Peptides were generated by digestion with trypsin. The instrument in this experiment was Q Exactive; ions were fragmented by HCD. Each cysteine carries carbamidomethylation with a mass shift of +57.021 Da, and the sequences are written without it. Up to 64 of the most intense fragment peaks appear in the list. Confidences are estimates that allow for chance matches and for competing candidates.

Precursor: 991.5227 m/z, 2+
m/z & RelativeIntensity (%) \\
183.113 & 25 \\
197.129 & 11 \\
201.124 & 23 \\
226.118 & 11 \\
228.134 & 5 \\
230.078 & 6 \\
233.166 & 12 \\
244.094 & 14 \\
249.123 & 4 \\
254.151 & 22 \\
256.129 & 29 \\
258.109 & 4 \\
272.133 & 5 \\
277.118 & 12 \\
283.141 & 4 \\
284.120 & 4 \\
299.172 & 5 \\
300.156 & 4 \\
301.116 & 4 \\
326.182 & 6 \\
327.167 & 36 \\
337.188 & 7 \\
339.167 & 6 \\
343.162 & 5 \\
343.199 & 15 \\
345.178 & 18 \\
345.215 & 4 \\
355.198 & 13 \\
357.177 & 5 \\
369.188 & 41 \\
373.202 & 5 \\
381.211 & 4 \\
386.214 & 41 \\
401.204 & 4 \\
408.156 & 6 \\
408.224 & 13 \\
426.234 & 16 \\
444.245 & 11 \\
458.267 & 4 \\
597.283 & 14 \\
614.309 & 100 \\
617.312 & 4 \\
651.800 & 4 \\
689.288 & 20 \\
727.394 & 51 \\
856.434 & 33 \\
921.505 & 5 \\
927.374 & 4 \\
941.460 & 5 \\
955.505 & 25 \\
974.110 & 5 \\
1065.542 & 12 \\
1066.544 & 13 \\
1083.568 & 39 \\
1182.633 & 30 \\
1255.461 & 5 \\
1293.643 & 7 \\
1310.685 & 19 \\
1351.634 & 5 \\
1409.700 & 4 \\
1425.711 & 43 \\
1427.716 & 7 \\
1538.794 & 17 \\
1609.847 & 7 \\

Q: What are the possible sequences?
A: VTATAIDQVQVELPMPNR (99%)

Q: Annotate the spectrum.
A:
183.11  b2-H2O
201.12  b2
228.13  int QV
244.09  int DQ
254.15  b3-H2O
272.13  y2-NH3
300.16  int AID
343.16  int DQV
345.18  int TATA
355.20  b4-H2O
357.18  int IDQ
369.19  y3-NH3
386.21  y3
401.20  int TAID
426.23  b5-H2O
444.25  b5
597.28  y5-NH3
614.31  y5
727.39  y6
856.43  y7
955.51  y8
1065.54  y9-H2O
1066.54  y9-NH3
1083.57  y9
1182.63  y10
1310.69  y11
1425.71  y12
1538.79  y13
1609.85  y14

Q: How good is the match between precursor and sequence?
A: Error +0.3 ppm vs. calculated m/z 991.5224.

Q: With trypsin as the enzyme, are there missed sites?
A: No.

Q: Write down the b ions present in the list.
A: b2 and b5.

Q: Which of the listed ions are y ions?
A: y3, y5, y6, y7, y8, y9, y10, y11, y12, y13 and y14.